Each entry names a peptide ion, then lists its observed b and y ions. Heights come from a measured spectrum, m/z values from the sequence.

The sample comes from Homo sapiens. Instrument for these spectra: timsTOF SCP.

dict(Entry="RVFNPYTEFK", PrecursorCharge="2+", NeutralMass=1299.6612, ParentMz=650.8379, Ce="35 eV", peaks=[(294.181, 100, "y2"), (403.245, 51, "b3"), (423.224, 34, "y3"), (517.288, 56, "b4"), (524.271, 32, "y4"), (614.341, 29, "b5"), (687.335, 44, "y5"), (777.404, 45, "b6"), (784.388, 21, "y6"), (878.452, 26, "b7"), (898.430, 19, "y7"), (1007.495, 23, "b8"), (1045.499, 26, "y8"), (1154.563, 18, "b9")])

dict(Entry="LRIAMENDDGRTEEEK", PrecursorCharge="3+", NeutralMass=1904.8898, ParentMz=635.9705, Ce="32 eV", peaks=[(276.155, 28, "y2"), (383.277, 41, "b3"), (424.709, 65, "y7++"), (454.314, 25, "b4"), (482.223, 41, "y8++"), (534.241, 32, "y4"), (539.736, 37, "y9++"), (585.354, 30, "b5"), (596.757, 100, "y10++"), (635.288, 34, "y5"), (636.312, 55, "b11++"), (686.836, 51, "b12++"), (714.397, 15, "b6"), (815.878, 37, "b14++"), (818.860, 41, "y14++"), (828.440, 25, "b7"), (848.411, 38, "y7"), (880.399, 74, "b15++"), (943.467, 33, "b8"), (1058.494, 31, "b9"), (1192.508, 21, "y10")])

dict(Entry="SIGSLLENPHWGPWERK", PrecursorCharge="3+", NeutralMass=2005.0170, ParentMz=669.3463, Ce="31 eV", peaks=[(458.261, 27, "b5"), (571.345, 39, "b6"), (653.826, 82, "y10++"), (772.410, 24, "y6"), (774.889, 100, "y12++"), (831.431, 51, "y13++"), (874.947, 48, "y14++"), (903.458, 50, "y15++")])

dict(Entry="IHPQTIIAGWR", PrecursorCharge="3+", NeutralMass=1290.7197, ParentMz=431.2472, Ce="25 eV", peaks=[(418.220, 100, "y3"), (476.262, 71, "b4"), (489.257, 79, "y4"), (577.309, 50, "b5"), (602.341, 61, "y5"), (690.393, 54, "b6"), (715.425, 19, "y6")])

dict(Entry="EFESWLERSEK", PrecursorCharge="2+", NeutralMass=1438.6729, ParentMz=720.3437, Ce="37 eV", peaks=[(277.118, 60, "b2"), (363.187, 75, "y3"), (519.289, 64, "y4"), (648.331, 30, "y5"), (761.415, 100, "y6"), (947.495, 62, "y7"), (1034.526, 44, "y8"), (1163.569, 15, "y9")])

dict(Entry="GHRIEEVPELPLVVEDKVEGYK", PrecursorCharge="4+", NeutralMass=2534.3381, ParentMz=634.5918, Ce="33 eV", peaks=[(297.161, 47, "b5++"), (310.176, 60, "y2"), (361.683, 79, "b6++"), (367.198, 75, "y3"), (411.217, 92, "b7++"), (419.719, 47, "y7++"), (459.743, 29, "b8++"), (464.273, 52, "b4"), (484.240, 4, "y8++"), (496.240, 29, "y4"), (524.265, 28, "b9++"), (533.774, 75, "y9++"), (580.807, 45, "b10++"), (583.309, 32, "y10++"), (593.315, 24, "b5"), (595.309, 19, "y5"), (629.333, 19, "b11++"), (639.851, 46, "y11++"), (688.377, 100, "y12++"), (722.358, 74, "b6"), (723.404, 22, "y6"), (744.919, 58, "y13++"), (809.440, 52, "y14++"), (821.426, 15, "b7"), (838.430, 22, "y7"), (849.465, 24, "b15++"), (857.967, 27, "y15++"), (967.473, 34, "y8"), (1047.522, 21, "b9"), (1066.542, 8, "y9"), (1160.606, 35, "b10"), (1165.610, 3, "y10"), (1278.694, 14, "y11"), (1375.747, 25, "y12")])

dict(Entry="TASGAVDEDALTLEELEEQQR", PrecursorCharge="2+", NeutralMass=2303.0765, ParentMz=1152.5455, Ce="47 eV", peaks=[(388.183, 69, "b5"), (431.236, 83, "y3"), (487.251, 40, "b6"), (560.279, 89, "y4"), (602.278, 61, "b7"), (689.321, 56, "y5"), (731.321, 55, "b8"), (802.405, 37, "y6"), (846.348, 45, "b9"), (917.385, 45, "b10"), (931.448, 68, "y7"), (1030.469, 52, "b11"), (1060.491, 28, "y8"), (1131.516, 100, "b12"), (1173.575, 59, "y9"), (1244.600, 26, "b13"), (1274.622, 73, "y10"), (1373.643, 54, "b14"), (1387.706, 7, "y11")])

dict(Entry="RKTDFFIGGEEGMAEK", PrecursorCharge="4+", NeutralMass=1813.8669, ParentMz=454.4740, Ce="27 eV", peaks=[(276.155, 56, "y2"), (324.677, 76, "b5++"), (347.193, 41, "y3"), (386.251, 57, "b3"), (398.211, 94, "b6++"), (454.195, 100, "y9++"), (454.753, 63, "b7++"), (478.233, 55, "y4"), (483.264, 39, "b8++"), (501.278, 70, "b4"), (511.775, 60, "b9++"), (535.254, 57, "y5"), (576.296, 13, "b10++"), (640.817, 53, "b11++"), (648.346, 100, "b5"), (664.297, 51, "y6"), (793.340, 44, "y7"), (795.415, 85, "b6"), (908.499, 25, "b7"), (965.520, 24, "b8")])

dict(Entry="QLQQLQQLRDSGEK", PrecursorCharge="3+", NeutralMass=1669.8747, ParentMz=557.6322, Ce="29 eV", peaks=[(333.177, 39, "y3"), (370.208, 22, "b3"), (402.714, 84, "y7++"), (420.209, 21, "y4"), (466.743, 100, "y8++"), (587.315, 45, "y10++"), (626.344, 5, "b10++"), (691.337, 38, "y6"), (715.373, 45, "y12++"), (762.892, 24, "b13++")])

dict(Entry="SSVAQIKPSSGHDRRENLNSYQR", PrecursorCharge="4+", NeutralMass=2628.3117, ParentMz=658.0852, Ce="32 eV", peaks=[(345.177, 68, "b4"), (473.235, 79, "b5"), (553.273, 100, "y4"), (586.320, 39, "b6"), (590.297, 49, "y9++"), (668.347, 88, "y10++")])

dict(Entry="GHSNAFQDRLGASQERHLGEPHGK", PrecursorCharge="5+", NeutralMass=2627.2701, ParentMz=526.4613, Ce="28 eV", peaks=[(282.120, 33, "b3"), (341.193, 100, "y3"), (396.163, 35, "b4"), (429.180, 50, "b8++"), (437.730, 58, "y8++"), (438.246, 62, "y4"), (467.200, 43, "b5"), (507.231, 35, "b9++"), (567.289, 32, "y5"), (580.302, 81, "y10++"), (614.268, 86, "b6"), (624.310, 38, "y6"), (627.802, 41, "b12++"), (644.331, 58, "y11++"), (687.847, 88, "y12++"), (723.366, 6, "y13++"), (751.877, 59, "y14++"), (808.419, 65, "y15++"), (874.453, 35, "y8")])